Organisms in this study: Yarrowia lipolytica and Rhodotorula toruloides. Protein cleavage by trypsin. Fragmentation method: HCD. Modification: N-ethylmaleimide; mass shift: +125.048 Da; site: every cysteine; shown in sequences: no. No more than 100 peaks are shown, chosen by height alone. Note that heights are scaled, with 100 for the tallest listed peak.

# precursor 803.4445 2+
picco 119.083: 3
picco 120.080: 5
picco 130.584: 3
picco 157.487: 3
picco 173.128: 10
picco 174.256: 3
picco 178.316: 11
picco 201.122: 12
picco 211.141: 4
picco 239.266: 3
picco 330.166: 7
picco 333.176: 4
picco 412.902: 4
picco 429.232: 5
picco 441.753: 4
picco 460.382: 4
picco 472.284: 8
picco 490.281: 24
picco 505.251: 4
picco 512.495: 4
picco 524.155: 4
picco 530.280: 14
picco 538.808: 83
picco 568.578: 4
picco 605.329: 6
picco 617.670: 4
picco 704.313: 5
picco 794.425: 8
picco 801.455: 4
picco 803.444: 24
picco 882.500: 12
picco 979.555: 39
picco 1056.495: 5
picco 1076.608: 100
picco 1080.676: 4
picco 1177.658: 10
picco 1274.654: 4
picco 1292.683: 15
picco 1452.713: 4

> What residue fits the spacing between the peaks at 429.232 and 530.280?
The peaks are 101.048 apart, matching threonine (T) with residue mass 101.048.

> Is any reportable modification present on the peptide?
No modifications to list.

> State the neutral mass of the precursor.
1604.874 Da, calculated as (m/z − 1.00728) × 2.

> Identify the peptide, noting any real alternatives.
SLLDTPPPLAEPLSR [confident, 99%]

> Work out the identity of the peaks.
m/z 173.13: a2
m/z 201.12: b2
m/z 330.17: int(LDT)
m/z 429.23: b4
m/z 441.75: y8²⁺
m/z 472.28: y4
m/z 490.28: y9²⁺
m/z 530.28: b5
m/z 538.81: y10²⁺
m/z 605.33: int(PPPLAE)
m/z 803.44: parent²⁺
m/z 882.50: y8
m/z 979.56: y9
m/z 1076.61: y10
m/z 1177.66: y11
m/z 1274.65: y12-H2O
m/z 1292.68: y12